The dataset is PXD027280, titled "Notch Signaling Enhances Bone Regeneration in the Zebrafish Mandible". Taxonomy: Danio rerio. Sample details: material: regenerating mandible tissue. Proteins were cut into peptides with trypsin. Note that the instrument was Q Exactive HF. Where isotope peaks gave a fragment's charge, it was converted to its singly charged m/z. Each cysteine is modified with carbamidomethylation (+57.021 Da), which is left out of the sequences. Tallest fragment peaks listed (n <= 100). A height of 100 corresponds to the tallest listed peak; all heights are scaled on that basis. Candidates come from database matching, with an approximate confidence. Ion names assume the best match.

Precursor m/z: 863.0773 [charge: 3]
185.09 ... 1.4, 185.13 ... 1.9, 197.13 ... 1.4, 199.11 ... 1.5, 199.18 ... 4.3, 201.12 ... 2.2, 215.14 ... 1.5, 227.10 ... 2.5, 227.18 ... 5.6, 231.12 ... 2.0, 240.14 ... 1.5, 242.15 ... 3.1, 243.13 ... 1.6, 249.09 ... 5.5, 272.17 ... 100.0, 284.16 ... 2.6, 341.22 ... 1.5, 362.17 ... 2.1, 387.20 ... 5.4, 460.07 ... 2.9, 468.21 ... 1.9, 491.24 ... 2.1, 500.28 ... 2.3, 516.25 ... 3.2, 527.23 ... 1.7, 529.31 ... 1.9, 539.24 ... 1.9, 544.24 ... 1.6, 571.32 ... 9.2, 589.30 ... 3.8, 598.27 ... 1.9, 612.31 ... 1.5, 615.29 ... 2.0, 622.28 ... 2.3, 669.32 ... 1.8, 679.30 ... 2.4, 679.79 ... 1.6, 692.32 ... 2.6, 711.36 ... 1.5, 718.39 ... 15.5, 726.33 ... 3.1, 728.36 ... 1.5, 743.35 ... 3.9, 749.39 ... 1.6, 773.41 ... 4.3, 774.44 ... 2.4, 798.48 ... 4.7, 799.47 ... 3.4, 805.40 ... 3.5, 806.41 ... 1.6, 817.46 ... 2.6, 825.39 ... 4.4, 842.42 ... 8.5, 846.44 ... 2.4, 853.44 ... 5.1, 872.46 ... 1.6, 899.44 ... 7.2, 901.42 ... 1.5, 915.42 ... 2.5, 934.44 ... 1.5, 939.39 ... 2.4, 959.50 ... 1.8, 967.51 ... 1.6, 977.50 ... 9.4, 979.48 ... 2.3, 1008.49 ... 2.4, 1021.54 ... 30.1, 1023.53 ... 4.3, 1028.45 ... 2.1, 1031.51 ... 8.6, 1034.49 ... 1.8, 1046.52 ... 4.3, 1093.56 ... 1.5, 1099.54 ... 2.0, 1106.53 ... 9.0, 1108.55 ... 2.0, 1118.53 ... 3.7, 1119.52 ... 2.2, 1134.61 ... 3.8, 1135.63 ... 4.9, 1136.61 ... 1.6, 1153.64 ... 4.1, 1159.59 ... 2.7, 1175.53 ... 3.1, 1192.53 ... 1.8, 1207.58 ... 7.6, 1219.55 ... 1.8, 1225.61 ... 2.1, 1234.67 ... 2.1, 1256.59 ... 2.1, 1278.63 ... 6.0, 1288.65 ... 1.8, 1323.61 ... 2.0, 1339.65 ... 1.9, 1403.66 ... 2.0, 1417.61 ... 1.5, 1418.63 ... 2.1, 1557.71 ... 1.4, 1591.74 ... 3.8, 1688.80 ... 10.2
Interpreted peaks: 272.17: y2 +PR, 387.20: y3 +D, 500.28: y4 +L, 571.32: y5 +A, 718.39: y6 +F, 817.46: y7 +V, 977.50: y8 +C, 1106.53: y9 +E, 1207.58: y10 +T, 1278.63: y11 +A, 1591.74: y14 +PSE, 1688.80: y15 +P, 231.12: b2 +VM, 615.29: b6, 743.35: b8 +AG, 842.42: b9 +V, 899.44: b10 +G, 1093.56: b12 +PP, 527.23: b5-NH3, 598.27: b6-NH3, 726.33: b8-NH3, 825.39: b9-NH3, 979.48: b11-NH3, 185.09: int(PS), 185.13: int(AL)
Matches:
1) VMAQNAAGVGPPSEATECVFALDPR - 0.99
Mods: only the fixed ones; Molecular formula: C110H175N31O37S2; Monoisotopic mass: 2586.2207 Da; Error: -4.1 ppm; Intensity explained: 50%; Cleavages seen: 17 of 24; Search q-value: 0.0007; Protein match: Titin isoform X1 (ttn.1, A0AC58GHJ4); Residues: 9957-9981; Organism: Danio rerio; Residues the ladder does not order: V1-M2, A3-A6, A7-G8, S13-E14, P24-R25